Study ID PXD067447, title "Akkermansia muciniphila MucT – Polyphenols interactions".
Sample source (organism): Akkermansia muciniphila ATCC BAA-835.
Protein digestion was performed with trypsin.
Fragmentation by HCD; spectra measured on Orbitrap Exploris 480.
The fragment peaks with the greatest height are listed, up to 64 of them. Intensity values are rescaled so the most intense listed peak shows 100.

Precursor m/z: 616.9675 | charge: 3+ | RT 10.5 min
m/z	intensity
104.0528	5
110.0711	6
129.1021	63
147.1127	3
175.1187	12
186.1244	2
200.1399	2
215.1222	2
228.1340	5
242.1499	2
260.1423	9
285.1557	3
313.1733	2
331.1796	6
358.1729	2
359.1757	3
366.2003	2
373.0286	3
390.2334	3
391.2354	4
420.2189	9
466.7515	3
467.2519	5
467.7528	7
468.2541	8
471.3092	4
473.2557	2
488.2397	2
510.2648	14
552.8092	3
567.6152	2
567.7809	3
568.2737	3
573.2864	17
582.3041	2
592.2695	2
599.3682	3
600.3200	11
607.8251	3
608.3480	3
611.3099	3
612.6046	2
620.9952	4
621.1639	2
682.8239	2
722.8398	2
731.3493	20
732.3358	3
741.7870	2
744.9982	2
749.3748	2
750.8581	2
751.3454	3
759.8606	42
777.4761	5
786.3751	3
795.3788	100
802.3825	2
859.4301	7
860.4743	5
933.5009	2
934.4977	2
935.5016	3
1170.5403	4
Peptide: MKAGPTEDSIARGDASSR
Posterior probability: 99%
Explained intensity: 58%
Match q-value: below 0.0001
From protein: Peptidase C39-like domain-containing protein (Amuc_0690, B2UPZ2)
Protein positions: 175-192
Precursor neutral mass: 1847.881 Da
Stretches of unproven order: T6-E7, I10-R12, G13-D14
Labelled peaks:
y1 175.1187
y4 420.2189
y6 592.2695
y9^2+ 466.7515
y10^2+ 510.2648
y11^2+ 567.7809
y13^2+ 682.8239
y14^2+ 731.3493
y15^2+ 759.8606
y16^2+ 795.3788
y17^2+ 859.4301
y17^3+ 573.2864
b2 260.1423
b3 331.1796
b7^2+ 358.1729
b15^2+ 750.8581
y8-NH3 802.3825
y14-NH3^2+ 722.8398
y15-NH3^2+ 751.3454
y16-H2O^2+ 786.3751
internal-KA 200.1399
imm M 104.0528